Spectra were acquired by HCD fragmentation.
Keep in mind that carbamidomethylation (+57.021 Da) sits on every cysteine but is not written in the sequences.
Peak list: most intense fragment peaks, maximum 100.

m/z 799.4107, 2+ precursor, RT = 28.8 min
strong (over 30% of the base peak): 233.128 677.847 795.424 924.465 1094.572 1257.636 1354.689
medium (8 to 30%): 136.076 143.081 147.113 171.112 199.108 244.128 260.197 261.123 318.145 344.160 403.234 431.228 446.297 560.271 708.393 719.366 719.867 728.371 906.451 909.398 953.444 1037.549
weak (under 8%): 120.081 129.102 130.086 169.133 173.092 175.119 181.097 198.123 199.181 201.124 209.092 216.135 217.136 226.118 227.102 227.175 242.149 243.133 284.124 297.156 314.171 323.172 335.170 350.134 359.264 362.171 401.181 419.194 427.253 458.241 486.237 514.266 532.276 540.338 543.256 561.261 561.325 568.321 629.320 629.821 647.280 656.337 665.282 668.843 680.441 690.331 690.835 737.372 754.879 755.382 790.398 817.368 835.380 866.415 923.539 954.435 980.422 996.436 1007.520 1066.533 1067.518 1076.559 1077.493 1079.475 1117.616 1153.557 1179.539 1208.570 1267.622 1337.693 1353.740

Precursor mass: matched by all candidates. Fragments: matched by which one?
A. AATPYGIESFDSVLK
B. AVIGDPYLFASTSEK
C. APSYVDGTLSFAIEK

A

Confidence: confident, 99%
Identified fragments: immonium F 120.081, y1-H2O+ 129.102, y1-NH3+ 130.086, immonium Y 136.076, b2+ 143.081, y1+ 147.113, internal GI 171.112, internal AT 173.092, internal TP-H2O 181.097, internal TP 199.108, a3+ 216.135, b3-H2O+ 226.118, internal PY-CO 233.128, internal IE 243.133, b3+ 244.128, y2+ 260.197, internal PY 261.123, internal PYG 318.145, b4-H2O+ 323.172, internal TPY-H2O 344.160, internal SFD 350.134, y3+ 359.264, internal TPY 362.171, internal TPYG 419.194, internal PYGI 431.228, y4+ 446.297, b5-H2O+ 486.237, b6-H2O+ 543.256, internal PYGIE 560.271, b6+ 561.261, y5+ 561.325, y11++ 629.320, y11++ 13C 629.821, b7-H2O+ 656.337, y12-H2O++ 668.843, y12++ 677.847, y6+ 708.393, y13-H2O++ 719.366, y13-H2O++ 13C 719.867, y13++ 728.371, y14-H2O++ 754.879, y14-NH3++ 755.382, p-H2O++ 790.398, y7+ 795.424, y8-H2O+ 906.451, y8+ 924.465, y9+ 1037.549, y10-H2O+ 1076.559, y10+ 1094.572, y11+ 1257.636, y12+ 1354.689